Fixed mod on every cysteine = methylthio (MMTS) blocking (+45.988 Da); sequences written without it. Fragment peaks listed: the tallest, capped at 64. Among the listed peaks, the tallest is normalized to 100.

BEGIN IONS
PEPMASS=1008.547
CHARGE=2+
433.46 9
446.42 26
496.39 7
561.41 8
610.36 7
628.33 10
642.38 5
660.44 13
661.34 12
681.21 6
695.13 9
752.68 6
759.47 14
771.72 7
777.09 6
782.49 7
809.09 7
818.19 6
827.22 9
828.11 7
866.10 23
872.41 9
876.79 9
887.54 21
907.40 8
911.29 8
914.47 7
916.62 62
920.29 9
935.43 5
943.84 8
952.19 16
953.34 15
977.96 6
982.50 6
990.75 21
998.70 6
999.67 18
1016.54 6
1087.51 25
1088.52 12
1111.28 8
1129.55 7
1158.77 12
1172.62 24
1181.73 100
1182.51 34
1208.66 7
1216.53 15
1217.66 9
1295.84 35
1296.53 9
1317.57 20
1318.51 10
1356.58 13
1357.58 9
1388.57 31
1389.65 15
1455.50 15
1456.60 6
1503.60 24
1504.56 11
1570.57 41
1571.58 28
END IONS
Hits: {"IATGGLDATEAEKVVDTVVK": "99%"}
Modified residues: none
Calculated monoisotopic mass: 2015.0787 Da
Intensity explained: 59%
Source protein: Uncharacterized protein (BEMITA_LOCUS12955, A0A9P0CAD7)
Taxon: Bemisia tabaci
Measured neutral mass: 2015.079 Da
Residues whose order the peaks leave open: T17-V19
Peak identities:
916.62	y18^2
1570.57	b16
1388.57	y13
1571.58	b16 M+1
446.42	y4
1087.51	y10
1503.60	y14
866.10	y17^2
887.54	y8
1317.57	y12
999.67	precursor-H2O^2
952.19	y19^2
1389.65	y13 M+1
1216.53	y11
1455.50	b15
759.47	y7
1356.58	b14
660.44	y6
1088.52	y10 M+1
1504.56	y14 M+1
1318.51	y12 M+1
628.33	b7
1357.58	b14 M+1
1217.66	y11 M+1
695.13	y13^2
911.29	b10-H2O
561.41	y5
1111.28	b12-H2O
809.09	y15^2
1129.55	b12
610.36	b7-H2O
1016.54	y9
681.21	b8-H2O
982.50	b11-H2O
1456.60	b15 M+1
935.43	b19^2
642.38	y6-H2O

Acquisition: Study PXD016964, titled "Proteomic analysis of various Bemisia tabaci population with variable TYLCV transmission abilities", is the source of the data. Organism: Bemisia tabaci. The proteins were cleaved with trypsin. What were the spectra measured on? LTQ Orbitrap Velos. Low-resolution MS/MS; allow 0.5 m/z on fragment masses.